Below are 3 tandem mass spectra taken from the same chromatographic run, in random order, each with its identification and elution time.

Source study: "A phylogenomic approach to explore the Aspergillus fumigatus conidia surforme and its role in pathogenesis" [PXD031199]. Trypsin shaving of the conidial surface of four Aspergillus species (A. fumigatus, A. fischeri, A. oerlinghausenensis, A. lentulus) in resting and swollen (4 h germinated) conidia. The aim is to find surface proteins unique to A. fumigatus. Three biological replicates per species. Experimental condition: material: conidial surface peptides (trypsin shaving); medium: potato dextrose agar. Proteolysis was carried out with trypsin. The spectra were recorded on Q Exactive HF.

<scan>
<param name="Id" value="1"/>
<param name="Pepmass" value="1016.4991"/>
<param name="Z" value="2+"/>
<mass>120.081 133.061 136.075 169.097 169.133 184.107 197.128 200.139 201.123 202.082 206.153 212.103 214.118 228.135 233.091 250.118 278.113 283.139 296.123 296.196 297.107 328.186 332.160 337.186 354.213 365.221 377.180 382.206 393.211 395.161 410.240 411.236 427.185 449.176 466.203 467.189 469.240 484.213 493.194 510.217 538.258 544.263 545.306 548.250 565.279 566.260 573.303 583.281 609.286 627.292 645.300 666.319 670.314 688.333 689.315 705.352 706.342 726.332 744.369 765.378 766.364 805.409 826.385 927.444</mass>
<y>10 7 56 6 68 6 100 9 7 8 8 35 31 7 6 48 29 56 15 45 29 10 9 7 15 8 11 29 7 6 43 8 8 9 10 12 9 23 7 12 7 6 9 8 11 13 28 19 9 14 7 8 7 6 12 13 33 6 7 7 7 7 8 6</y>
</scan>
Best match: SNPNAVSLEDTVVPVVN(+0.98)YN - 0.95
Peak labels: 133.061: y1 | 136.075: imm(Y) | 202.082: b2 | 278.113: y2-H2O | 283.139: int. PNA | 296.123: y2 | 296.196: int. VVP | 382.206: int. PNAV | 395.161: b4-H2O | 466.203: b5-H2O | 467.189: b5-NH3 | 469.240: int. PNAVS | 484.213: b5 | 493.194: y4-NH3 | 510.217: y4 | 565.279: b6-H2O | 566.260: b6-NH3 | 583.281: b6 | 609.286: y5 | 670.314: b7 | 689.315: y6-NH3 | 706.342: y6 | 765.378: b8-H2O | 766.364: b8-NH3 | 805.409: y7
RT (min): 57.8

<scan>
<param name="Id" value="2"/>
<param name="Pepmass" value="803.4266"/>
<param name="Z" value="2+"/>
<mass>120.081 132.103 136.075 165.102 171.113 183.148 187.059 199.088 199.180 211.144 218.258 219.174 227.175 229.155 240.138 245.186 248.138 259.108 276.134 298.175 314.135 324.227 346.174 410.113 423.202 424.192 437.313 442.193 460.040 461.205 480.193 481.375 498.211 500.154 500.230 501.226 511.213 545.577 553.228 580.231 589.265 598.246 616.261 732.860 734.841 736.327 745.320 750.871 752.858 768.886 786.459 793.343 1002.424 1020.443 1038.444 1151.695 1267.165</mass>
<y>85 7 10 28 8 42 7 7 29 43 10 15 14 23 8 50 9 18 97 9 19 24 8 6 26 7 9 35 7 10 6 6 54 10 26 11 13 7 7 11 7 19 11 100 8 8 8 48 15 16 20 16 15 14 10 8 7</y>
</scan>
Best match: FQFPTDGASSPLILL - 0.99
Peak labels: 120.081: imm(F) | 132.103: y1 | 227.175: y2-H2O | 245.186: y2 | 248.138: a2 | 259.108: b2-NH3 | 276.134: b2 | 298.175: int. SPL | 314.135: int. PTD | 324.227: int. PLI | 346.174: int. FPT | 423.202: b3 | 437.313: int. PLIL | 442.193: int. PTDGA | 461.205: int. FPTD | 736.327: b6 | 793.343: b7 | 1020.443: b10-H2O | 1038.444: b10
RT (min): 65.9

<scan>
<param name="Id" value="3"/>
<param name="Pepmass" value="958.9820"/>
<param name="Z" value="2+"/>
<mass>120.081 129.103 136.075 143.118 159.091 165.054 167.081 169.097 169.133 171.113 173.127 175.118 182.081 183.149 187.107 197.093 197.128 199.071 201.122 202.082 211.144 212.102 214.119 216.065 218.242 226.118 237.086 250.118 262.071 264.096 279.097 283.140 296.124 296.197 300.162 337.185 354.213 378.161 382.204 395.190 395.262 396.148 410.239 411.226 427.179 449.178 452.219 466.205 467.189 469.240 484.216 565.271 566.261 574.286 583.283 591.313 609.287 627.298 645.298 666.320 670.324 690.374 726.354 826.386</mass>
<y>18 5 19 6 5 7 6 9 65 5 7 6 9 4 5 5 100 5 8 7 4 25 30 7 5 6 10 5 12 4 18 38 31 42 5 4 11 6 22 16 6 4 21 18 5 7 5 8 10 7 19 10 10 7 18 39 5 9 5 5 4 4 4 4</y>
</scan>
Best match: SNPNAVSLEDTVVPVVNY - 0.99
Peak labels: 136.075: imm(Y) | 182.081: y1 | 202.082: b2 | 279.097: y2-NH3 | 283.140: int. PNA | 296.124: y2 | 296.197: int. VVP | 378.161: y3-NH3 | 395.190: y3 | 395.262: int. VVPV | 396.148: b4-NH3 | 410.239: int. PVVN | 466.205: b5-H2O | 467.189: b5-NH3 | 469.240: int. PNAVS | 484.216: b5 | 565.271: b6-H2O | 566.261: b6-NH3 | 574.286: y5-NH3 | 583.283: b6 | 591.313: y5
RT (min): 57.5